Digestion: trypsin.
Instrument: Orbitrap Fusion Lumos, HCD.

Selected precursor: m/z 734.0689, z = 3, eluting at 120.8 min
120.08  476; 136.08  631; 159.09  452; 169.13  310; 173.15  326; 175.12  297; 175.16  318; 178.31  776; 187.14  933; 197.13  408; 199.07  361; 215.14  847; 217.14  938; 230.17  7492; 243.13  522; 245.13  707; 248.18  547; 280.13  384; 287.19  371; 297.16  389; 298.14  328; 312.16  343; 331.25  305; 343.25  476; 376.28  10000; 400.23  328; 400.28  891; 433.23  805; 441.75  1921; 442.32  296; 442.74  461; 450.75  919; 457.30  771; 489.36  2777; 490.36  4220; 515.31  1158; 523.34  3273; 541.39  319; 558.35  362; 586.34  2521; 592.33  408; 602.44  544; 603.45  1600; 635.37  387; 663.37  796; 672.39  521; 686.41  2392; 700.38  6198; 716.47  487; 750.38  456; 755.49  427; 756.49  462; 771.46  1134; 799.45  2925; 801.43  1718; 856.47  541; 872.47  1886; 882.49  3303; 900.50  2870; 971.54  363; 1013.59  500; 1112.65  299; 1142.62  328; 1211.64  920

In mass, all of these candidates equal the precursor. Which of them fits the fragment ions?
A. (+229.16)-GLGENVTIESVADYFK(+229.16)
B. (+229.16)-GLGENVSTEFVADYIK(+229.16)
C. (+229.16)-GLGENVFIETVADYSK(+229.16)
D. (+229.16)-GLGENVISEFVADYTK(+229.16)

The answer is A.

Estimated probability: 99%
Matched peaks:
| m/z | ion |
|---|---|
| 120.08 | F immonium |
| 136.08 | Y immonium |
| 187.14 | internal TI-28 |
| 197.13 | internal TI-18 |
| 215.14 | internal TI |
| 230.17 | intact tag |
| 243.13 | internal IE |
| 287.19 | b1 |
| 376.28 | y1 |
| 400.28 | b2 |
| 457.30 | b3 |
| 523.34 | y2 |
| 558.35 | a4 |
| 586.34 | b4 |
| 672.39 | a5 |
| 686.41 | y3 |
| 700.38 | b5 |
| 771.46 | a6 |
| 799.45 | b6 |
| 801.43 | y4 |
| 872.47 | y5 |
| 882.49 | b7-18 |
| 900.50 | b7 |
| 971.54 | y6 |
| 1013.59 | b8 |
| 1142.62 | b9 |
| 1211.64 | b10-18 |